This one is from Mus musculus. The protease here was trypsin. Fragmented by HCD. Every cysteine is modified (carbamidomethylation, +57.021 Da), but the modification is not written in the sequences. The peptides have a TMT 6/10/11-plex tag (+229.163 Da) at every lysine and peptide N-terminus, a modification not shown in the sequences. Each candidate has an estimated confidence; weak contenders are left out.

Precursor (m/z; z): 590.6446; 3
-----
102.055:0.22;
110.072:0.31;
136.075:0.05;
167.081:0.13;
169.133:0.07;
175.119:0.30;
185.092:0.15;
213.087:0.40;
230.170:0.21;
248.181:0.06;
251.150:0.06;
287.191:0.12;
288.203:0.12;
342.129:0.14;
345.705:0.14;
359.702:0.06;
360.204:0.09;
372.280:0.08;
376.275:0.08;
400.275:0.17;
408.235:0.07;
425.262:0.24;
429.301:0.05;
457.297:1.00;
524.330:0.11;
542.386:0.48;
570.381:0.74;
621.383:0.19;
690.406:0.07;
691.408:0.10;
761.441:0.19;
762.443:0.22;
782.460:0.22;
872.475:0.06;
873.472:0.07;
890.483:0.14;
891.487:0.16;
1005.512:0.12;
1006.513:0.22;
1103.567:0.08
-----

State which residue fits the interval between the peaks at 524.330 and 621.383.
The two peaks differ by 97.053; this matches proline (P), residue mass 97.053.

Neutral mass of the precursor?
A neutral mass of 1768.912 Da follows from (m/z − 1.00728) × 3.

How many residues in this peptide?
Number of residues: 14.

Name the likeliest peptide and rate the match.
GLGLPDEAS(+79.97)PVHLR
Probability: 99%
Alternative assignments: n/a

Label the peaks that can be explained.
457.30 b3 | 570.38 b4 | 542.39 a4 | 213.09 int(PD) | 110.07 imm H | 175.12 y1 | 425.26 y3 | 102.06 imm E | 782.46 b6 | 230.17 tag ion | 621.38 y5 | 761.44 y7-H3PO4 | 400.28 b2 | 891.49 y8-H3PO4 13C | 185.09 int(PD-CO) | 345.71 y6-H3PO4^2 | 342.13 int(PDE) | 890.48 y8-H3PO4 | 288.20 y2 | 1005.51 y9-H3PO4 | 287.19 b1 | 524.33 y4 | 372.28 a2 | 690.41 y6-H3PO4 | 408.24 y3-NH3 | 251.15 int(HL) | 429.30 a3

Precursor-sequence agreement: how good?
The m/z should be 590.6431 in theory, so the error is +2.5 ppm.

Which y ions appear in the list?
y1, y2, y3, y4 and y5.

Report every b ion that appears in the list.
b1, b2, b3, b4 and b6.

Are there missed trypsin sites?
Missed sites: 0.